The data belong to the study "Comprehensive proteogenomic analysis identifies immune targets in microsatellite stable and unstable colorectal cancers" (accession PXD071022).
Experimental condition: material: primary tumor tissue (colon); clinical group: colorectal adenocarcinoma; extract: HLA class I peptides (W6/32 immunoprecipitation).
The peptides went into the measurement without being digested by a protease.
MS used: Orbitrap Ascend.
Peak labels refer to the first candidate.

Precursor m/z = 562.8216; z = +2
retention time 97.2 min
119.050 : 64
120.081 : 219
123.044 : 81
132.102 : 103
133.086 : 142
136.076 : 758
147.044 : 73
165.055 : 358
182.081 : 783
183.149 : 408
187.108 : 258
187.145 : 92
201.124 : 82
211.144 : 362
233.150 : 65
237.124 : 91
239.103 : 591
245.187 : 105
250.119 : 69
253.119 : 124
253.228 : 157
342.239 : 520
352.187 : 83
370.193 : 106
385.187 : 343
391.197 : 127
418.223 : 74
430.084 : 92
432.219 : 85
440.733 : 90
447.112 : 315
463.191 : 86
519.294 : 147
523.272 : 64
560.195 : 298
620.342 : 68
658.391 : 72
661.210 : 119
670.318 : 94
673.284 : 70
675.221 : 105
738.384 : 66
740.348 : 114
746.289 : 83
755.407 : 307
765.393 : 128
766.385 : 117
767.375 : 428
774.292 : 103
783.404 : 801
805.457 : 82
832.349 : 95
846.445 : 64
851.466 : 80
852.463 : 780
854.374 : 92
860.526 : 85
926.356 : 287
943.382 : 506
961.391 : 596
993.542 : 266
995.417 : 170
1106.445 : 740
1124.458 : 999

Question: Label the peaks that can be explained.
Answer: y1 +L (132.102); y2 +L (245.187); y3 +P (342.239); y7 (860.526); b5 (670.318); b6 +L (783.404); b7 2+ +P (440.733); b8 +L (993.542); b6-H2O (765.393); b6-NH3 (766.385); b7-NH3 2+ (432.219); a2 (237.124); a6 (755.407); int(NYL) (391.197); int(KNYL) (519.294); imm. Y (136.076)

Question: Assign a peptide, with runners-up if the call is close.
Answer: YTKNYLPLL
Confidence: 98%

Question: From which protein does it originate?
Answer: RNA-binding protein 27 (RBM27, Q9P2N5), residues 73 to 81.